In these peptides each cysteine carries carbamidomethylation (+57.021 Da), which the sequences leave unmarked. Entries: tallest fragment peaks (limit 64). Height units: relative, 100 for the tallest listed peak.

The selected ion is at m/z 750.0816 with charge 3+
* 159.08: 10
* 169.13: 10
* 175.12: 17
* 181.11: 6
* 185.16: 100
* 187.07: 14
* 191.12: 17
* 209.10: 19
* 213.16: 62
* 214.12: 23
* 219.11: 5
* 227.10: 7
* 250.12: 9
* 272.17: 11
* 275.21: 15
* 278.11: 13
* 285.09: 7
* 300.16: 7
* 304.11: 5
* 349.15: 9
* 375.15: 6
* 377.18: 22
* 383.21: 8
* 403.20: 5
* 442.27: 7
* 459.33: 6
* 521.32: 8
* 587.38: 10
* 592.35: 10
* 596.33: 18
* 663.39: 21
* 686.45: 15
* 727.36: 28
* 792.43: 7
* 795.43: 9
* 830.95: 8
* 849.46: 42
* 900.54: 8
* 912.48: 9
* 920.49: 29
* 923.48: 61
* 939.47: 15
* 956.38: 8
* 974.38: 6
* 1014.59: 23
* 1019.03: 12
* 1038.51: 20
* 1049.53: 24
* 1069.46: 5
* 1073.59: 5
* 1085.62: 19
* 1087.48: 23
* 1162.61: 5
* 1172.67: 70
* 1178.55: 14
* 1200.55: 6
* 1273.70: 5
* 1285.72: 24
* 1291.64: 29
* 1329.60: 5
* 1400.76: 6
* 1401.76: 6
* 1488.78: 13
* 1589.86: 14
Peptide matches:
- VIVNYATSDISANDVVQAIKK	99%
PTMs: none; Chemical formula: C99H166N26O33; Precursor error: +5.3 ppm; Matched intensity: 39%; Bonds covered: 11 of 20; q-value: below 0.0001; Source protein: Putative trihydroxynaphthalene reductase (tih, A7DWM6); Taxon: Sordaria macrospora; Neutral mass: 2247.223 Da
Peak annotations: 185.16 [a2], 213.16 [b2], 275.21 [y2], 304.11 [int. TSD], 349.15 [int. NYA], 375.15 [int. ATSD], 377.18 [int. VNY], 442.27 [y8-NH3²⁺], 459.33 [y4], 587.38 [y5], 686.45 [y6], 900.54 [y8], 1014.59 [y9], 1085.62 [y10], 1172.67 [y11], 1285.72 [y12], 1400.76 [y13], 1401.76 [y13 isotope]
Likely co-fragmented peptide: EGDPGHSFFLLEAGEAAAFKR/3 at m/z 750.37, with 175.12 [y1], 187.07 [b2], 592.35 [y5], 663.39 [y6], 792.43 [y7], 920.49 [y9], 1049.53 [y10], 1087.48 [b10], 1162.61 [y11], 1329.60 [b12]

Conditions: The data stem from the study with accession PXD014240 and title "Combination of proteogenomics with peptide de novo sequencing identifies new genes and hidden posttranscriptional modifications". Taxonomy: Sordaria macrospora. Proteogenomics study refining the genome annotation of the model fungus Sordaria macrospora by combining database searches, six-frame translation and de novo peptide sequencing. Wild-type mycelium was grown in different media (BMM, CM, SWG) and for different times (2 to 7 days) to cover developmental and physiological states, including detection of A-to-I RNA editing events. Sample details: strain: R19027 (wild type); genotype: wild type; genome: PRJNA391581; material: mycelium; time: 7 days; medium: BMM liquid medium; method: trypsin digestion, pH 8. Proteolysis: trypsin.